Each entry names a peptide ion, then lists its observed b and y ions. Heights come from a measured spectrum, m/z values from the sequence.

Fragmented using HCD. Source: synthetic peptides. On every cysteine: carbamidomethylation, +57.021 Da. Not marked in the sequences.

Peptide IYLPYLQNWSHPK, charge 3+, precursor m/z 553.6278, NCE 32
147.113 4 y1+
244.166 51 y2+
277.155 72 b2+
327.672 1 y5++
381.224 9 y3+
384.693 1 y6++
390.239 6 b3+
448.722 2 y7++
468.257 14 y4+
487.292 5 b4+
505.264 5 y8++
586.796 9 y9++
635.322 100 y10++
650.355 7 b5+
654.336 12 y5+
691.864 28 y11++
708.359 1 b11++
763.439 1 b6+
768.379 23 y6+
773.396 1 y12++
891.497 1 b7+
896.437 18 y7+
1005.540 1 b8+
1009.521 24 y8+
1172.585 11 y9+
1269.637 9 y10+

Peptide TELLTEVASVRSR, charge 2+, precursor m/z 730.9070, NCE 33
175.119 18 y1+
231.098 100 b2+
262.151 10 y2+
338.198 1 y6++
344.182 78 b3+
387.733 20 y7++
418.252 5 y3+
452.254 4 y8++
457.266 11 b4+
502.778 14 y9++
517.320 3 y4+
558.313 5 b5+
559.320 24 y10++
604.353 11 y5+
615.862 78 y11++
675.390 22 y6+
680.383 9 y12++
687.356 6 b6+
774.458 24 y7+
786.424 3 b7+
857.461 1 b8+
903.501 18 y8+
944.494 6 b9+
1004.548 38 y9+
1117.632 14 y10+
1199.663 4 b11+
1230.716 4 y11+
1286.695 4 b12+

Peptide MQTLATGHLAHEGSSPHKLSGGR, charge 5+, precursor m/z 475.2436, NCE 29
175.119 3 y1+
260.106 22 b2+
289.162 6 y3+
309.190 15 y6++
361.154 6 b3+
376.194 42 y4+
377.720 7 y7++
426.246 17 y8++
450.229 9 y13+++
469.762 3 y9++
473.908 3 y14+++
474.238 6 b4+
489.278 69 y5+
511.602 9 y15+++
513.278 6 y10++
541.789 30 y11++
545.275 4 b5+
557.289 43 y16+++
576.296 42 y17+++
606.310 25 y12++
609.978 55 y18+++
617.373 32 y6+
628.644 7 b18+++
633.658 100 y19+++
671.352 21 y20+++
674.839 28 y13++
710.358 36 y14++
754.432 5 y7+
766.900 20 y15++
835.430 2 y16++
851.485 6 y8+
863.940 5 y17++
938.517 3 y9+
1082.570 4 y11+

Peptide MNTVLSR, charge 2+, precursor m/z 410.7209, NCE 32
175.119 21 y1+
237.655 1 y4++
246.091 29 b2+
262.151 21 y2+
347.138 8 b3+
375.235 82 y3+
474.303 49 y4+
575.351 100 y5+
689.394 75 y6+

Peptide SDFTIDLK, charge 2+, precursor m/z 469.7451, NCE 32
147.113 32 y1+
203.066 65 b2+
244.658 1 y4++
260.197 100 y2+
295.181 1 y5++
350.135 6 b3+
368.716 3 y6++
375.224 49 y3+
451.182 4 b4+
488.308 43 y4+
589.356 70 y5+
736.424 56 y6+
851.451 9 y7+

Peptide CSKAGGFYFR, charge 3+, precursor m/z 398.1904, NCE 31
175.119 30 y1+
243.129 5 y3++
248.070 3 b2+
252.615 1 b5++
281.126 1 b6++
316.663 1 y4++
322.187 73 y2+
376.165 1 b3+
447.202 2 b4+
473.251 3 y8++
485.251 100 y3+
504.223 2 b5+
516.767 2 y9++
561.245 10 b6+
632.319 9 y4+
689.341 7 y5+
708.313 4 b7+
746.362 17 y6+
817.399 27 y7+

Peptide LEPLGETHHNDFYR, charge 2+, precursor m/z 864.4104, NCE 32
175.119 25 y1+
243.134 16 b2+
338.182 5 y2+
485.251 20 y3+
600.278 7 y4+
609.768 6 y9++
638.279 22 y10++
694.821 12 y11++
714.321 12 y5+
743.347 100 y12++
851.379 23 y6+
988.438 17 y7+
1089.486 12 y8+
1275.550 19 y10+
1485.687 12 y12+

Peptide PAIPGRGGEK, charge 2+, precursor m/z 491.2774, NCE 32
147.113 2 y1+
169.097 81 b2+
282.181 17 b3+
350.690 10 y7++
379.234 1 b4+
390.198 1 y4+
407.233 8 y8++
418.225 1 b9++
546.299 1 y5+
592.357 1 b6+
603.321 2 y6+
700.374 100 y7+
706.399 1 b8+
813.458 13 y8+
835.442 2 b9+

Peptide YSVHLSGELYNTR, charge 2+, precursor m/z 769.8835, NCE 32
175.119 5 y1+
251.103 7 b2+
276.167 2 y2+
390.210 3 y3+
487.230 23 b4+
526.772 1 y9++
553.273 5 y4+
595.302 38 y10++
600.314 10 b5+
644.836 4 y11++
666.357 10 y5+
687.346 2 b6+
688.352 5 y12++
744.367 1 b7+
795.400 4 y6+
852.421 23 y7+
873.410 3 b8+
939.453 100 y8+
986.494 2 b9+
1052.537 66 y9+
1149.557 1 b10+
1189.596 18 y10+
1263.600 1 b11+
1288.664 2 y11+